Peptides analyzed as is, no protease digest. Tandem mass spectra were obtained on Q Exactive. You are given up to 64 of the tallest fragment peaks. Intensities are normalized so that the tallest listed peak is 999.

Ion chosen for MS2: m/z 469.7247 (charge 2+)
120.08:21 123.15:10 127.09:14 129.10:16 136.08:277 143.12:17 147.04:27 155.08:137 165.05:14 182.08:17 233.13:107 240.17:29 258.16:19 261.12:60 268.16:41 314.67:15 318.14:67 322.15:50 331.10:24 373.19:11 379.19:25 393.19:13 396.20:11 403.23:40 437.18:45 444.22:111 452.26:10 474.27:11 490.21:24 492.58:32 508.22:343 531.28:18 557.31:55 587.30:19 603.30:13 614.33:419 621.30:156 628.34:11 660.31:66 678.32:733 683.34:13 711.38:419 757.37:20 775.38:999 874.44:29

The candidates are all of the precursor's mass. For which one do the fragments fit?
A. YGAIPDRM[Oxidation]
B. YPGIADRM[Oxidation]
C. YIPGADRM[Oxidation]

B: YPGIADRM[Oxidation].

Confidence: secure, 99%
Explained peaks:
| m/z | ion |
|---|---|
| 322.15 | y2 |
| 437.18 | y3 |
| 508.22 | y4 |
| 621.30 | y5 |
| 678.32 | y6 |
| 775.38 | y7 |
| 261.12 | b2 |
| 318.14 | b3 |
| 258.16 | y2-CH4SO |
| 373.19 | y3-CH4SO |
| 444.22 | y4-CH4SO |
| 490.21 | y4-H2O |
| 557.31 | y5-CH4SO |
| 603.30 | y5-H2O |
| 614.33 | y6-CH4SO |
| 660.31 | y6-H2O |
| 711.38 | y7-CH4SO |
| 757.37 | y7-H2O |
| 379.19 | y7-H2O++ |
| 233.13 | a2 |
| 127.09 | PG-CO internal |
| 155.08 | PG internal |
| 268.16 | PGI internal |
| 136.08 | imm Y |